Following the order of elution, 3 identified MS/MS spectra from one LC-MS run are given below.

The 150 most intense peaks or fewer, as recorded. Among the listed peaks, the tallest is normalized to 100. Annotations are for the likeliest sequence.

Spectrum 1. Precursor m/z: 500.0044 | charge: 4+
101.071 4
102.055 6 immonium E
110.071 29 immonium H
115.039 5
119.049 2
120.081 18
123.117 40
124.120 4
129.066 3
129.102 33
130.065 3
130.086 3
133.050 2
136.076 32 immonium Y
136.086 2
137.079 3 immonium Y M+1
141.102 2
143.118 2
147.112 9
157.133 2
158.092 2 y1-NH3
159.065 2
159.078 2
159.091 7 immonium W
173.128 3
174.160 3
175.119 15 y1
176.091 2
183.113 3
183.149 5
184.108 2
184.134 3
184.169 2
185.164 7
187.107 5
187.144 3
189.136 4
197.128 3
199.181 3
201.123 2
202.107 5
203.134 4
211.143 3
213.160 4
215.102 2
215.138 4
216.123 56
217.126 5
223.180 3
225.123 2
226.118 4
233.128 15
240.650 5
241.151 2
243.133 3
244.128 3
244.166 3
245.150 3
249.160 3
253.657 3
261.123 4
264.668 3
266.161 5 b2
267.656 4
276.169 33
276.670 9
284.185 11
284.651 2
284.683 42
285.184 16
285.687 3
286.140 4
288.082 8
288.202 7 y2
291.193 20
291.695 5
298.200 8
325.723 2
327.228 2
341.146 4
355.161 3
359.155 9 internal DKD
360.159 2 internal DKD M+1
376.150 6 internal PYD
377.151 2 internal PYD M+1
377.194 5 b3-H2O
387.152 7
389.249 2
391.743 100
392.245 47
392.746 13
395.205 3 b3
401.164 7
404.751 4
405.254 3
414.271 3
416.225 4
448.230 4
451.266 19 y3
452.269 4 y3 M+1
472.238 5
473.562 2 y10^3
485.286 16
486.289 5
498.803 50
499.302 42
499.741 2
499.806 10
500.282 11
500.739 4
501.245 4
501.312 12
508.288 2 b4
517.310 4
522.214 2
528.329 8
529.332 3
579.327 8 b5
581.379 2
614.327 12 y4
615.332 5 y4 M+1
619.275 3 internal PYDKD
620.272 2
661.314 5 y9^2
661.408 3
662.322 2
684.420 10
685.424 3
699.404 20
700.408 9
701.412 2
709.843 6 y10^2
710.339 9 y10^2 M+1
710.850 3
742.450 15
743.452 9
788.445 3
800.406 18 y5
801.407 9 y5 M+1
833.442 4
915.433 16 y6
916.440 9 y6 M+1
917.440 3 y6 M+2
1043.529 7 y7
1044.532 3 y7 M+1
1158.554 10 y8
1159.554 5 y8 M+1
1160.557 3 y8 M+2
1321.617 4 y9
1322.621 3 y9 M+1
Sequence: HKELAPYDKDWYYIR (prob. 0.99)

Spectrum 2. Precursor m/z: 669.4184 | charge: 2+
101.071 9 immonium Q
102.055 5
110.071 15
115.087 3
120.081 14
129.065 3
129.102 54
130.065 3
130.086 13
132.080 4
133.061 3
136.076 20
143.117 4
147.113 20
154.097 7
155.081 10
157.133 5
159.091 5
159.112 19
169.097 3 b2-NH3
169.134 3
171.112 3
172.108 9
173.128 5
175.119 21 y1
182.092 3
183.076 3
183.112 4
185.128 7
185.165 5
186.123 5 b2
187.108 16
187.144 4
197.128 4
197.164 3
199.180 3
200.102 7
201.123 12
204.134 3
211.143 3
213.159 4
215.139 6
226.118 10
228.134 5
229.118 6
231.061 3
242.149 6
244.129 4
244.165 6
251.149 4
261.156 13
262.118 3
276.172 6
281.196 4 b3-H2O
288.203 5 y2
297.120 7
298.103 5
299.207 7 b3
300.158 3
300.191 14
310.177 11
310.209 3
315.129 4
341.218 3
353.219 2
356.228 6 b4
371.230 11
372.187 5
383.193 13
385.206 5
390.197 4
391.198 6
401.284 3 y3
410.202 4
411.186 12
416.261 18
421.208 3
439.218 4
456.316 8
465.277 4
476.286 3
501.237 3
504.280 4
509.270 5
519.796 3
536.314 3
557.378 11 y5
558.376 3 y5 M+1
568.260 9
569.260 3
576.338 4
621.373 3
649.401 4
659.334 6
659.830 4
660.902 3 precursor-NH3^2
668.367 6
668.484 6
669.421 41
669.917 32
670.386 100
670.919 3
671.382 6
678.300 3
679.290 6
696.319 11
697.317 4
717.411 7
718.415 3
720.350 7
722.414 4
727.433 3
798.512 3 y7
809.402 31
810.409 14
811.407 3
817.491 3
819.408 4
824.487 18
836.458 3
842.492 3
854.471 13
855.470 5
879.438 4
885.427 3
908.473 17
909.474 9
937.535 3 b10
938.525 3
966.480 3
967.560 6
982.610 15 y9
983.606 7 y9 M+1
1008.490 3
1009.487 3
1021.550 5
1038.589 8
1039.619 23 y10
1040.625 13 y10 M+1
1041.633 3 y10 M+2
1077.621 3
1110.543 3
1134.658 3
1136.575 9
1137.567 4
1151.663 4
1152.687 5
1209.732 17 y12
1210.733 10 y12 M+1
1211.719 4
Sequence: KGLGPSQIGVILR (prob. 0.90)

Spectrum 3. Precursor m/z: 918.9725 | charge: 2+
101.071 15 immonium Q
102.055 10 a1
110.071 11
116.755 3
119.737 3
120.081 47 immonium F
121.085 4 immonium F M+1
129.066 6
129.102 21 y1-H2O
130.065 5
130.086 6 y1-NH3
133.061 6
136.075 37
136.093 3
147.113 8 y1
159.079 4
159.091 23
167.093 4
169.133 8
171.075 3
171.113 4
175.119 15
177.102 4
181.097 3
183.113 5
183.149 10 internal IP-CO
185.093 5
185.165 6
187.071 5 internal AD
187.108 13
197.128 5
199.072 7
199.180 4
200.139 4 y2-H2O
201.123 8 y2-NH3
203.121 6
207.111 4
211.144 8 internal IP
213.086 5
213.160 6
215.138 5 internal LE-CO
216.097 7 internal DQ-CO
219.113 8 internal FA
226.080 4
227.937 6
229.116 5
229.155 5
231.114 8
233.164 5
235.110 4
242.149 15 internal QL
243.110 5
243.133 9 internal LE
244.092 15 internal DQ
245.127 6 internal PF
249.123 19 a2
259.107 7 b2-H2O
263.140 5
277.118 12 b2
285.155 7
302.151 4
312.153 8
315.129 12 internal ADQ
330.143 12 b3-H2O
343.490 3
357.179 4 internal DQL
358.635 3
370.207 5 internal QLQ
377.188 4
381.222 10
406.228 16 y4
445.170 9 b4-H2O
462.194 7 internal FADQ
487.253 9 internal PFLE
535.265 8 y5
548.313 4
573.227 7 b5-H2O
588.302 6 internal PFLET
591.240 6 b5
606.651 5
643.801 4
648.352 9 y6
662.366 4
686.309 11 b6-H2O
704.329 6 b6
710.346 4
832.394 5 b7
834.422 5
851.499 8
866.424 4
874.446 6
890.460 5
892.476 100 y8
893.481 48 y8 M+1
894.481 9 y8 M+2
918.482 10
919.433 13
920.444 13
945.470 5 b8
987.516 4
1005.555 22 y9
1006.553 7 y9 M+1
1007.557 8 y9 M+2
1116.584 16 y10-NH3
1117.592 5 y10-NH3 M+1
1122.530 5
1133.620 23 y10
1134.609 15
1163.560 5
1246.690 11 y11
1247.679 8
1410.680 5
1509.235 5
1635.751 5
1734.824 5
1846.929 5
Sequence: EFADQLQIPFLETSAK (prob. 0.99)

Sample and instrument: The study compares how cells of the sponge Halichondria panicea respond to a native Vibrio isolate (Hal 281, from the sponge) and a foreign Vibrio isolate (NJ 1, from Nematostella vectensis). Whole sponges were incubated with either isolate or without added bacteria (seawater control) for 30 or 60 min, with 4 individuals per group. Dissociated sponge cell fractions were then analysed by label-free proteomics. Recorded for this sample: organism: Halichondria panicea; material: dissociated sponge cells. Cleaved with trypsin. These are HCD spectra acquired on Q Exactive Plus.